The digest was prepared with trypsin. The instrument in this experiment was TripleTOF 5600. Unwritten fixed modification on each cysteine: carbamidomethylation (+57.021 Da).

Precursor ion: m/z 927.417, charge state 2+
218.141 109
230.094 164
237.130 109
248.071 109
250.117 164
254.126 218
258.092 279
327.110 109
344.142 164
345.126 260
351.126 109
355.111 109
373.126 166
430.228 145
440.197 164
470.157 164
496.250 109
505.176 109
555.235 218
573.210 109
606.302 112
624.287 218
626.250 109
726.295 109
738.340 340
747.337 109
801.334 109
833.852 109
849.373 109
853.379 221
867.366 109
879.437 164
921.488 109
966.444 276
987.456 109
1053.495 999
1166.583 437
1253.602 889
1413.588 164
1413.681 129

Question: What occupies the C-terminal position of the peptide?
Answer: It is lysine (K).

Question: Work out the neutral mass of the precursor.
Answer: Subtract 1.00728 from the m/z and multiply the result by 2: 1852.819 Da.

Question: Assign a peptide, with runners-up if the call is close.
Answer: LDDPCSLSVENENYAK
Match probability: 99%

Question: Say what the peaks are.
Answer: int PC-CO (230.09) | int CS (248.07) | int PC (258.09) | b3 (344.14) | y5 (624.29) | y6 (738.34) | y13-NH3++ (747.34) | b7 (801.33) | y7-H2O (849.37) | y8 (966.44) | b9 (987.46) | y9 (1053.50) | y10 (1166.58) | y11 (1253.60)

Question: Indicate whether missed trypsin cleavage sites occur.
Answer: It has none.

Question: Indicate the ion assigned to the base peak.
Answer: The peak at m/z 1053.495 is the ion y9, which here means the last 9 residues (SVENENYAK), charge 1+.